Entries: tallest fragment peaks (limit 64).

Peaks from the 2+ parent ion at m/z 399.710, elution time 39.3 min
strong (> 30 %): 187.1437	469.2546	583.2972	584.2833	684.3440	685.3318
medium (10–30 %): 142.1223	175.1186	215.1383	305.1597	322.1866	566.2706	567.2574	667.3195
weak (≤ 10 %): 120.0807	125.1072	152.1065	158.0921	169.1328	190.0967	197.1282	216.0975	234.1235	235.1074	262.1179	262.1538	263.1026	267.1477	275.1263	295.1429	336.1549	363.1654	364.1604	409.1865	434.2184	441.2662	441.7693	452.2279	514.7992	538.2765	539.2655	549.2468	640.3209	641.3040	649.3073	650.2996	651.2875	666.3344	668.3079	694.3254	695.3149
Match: ITN[Deamidated]FFR (0.99)
Modified residues: deamidation on N3
Chemical formula: C38H55N9O10
Monoisotopic mass: 797.4072 Da
Intensity explained: 64%
Bond coverage: 5 of 5
Protein's organism: Homo sapiens
Fragment ions: Imm-F 120.0807, y1-NH3 158.0921, y1 175.1186, a2 187.1437, b2-H2O 197.1282, b2 215.1383, N[Deamidated]F-CO internal 235.1074, N[Deamidated]F internal 263.1026, FF-CO internal 267.1477, FF internal 295.1429, y2-NH3 305.1597, y2 322.1866, y3-NH3 452.2279, y3 469.2546, y4-H2O 566.2706, y4-NH3 567.2574, y4 584.2833, y5-H2O 667.3195, y5-NH3 668.3079, y5 685.3318

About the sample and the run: The sample material stems from Homo sapiens. Cleaved with trypsin. How were the ions fragmented? By HCD.